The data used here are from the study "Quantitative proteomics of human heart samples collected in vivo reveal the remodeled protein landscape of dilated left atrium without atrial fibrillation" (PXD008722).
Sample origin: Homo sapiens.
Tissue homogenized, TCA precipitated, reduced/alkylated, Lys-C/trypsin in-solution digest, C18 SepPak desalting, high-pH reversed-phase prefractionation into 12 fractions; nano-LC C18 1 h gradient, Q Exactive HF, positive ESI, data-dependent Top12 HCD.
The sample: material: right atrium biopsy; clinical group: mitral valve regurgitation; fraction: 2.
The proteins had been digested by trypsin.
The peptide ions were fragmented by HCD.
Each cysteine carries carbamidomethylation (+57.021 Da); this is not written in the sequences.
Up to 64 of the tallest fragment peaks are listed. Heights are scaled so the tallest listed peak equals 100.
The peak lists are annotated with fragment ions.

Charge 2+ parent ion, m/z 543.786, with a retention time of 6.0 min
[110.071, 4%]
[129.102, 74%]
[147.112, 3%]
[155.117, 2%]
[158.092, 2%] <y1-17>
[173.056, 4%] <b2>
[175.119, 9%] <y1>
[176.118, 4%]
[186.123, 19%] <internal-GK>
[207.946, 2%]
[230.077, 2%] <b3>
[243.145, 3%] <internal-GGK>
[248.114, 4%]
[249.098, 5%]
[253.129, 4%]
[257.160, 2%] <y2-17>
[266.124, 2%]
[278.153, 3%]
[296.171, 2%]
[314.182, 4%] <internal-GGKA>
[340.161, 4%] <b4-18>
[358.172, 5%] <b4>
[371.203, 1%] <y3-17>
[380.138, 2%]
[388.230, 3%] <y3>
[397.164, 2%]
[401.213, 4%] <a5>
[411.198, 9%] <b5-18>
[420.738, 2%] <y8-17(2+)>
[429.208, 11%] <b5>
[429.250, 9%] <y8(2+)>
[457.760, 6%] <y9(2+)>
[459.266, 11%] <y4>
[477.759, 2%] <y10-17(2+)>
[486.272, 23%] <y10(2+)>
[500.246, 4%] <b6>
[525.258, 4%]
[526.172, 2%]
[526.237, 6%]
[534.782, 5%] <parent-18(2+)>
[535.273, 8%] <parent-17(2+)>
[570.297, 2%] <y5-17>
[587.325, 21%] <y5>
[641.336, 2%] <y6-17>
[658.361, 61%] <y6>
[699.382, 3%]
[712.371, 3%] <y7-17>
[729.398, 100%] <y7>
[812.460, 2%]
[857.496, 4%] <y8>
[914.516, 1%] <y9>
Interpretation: DGGKAAQANVR [0.99]
Molecular formula: C43H75N17O16
Explained intensity: 73%
Bond coverage: 9 of 10
From protein: PDZ and LIM domain protein 5 (PDLIM5, Q96HC4)
Organism: Homo sapiens
Residues whose order the peaks leave open: N9-V10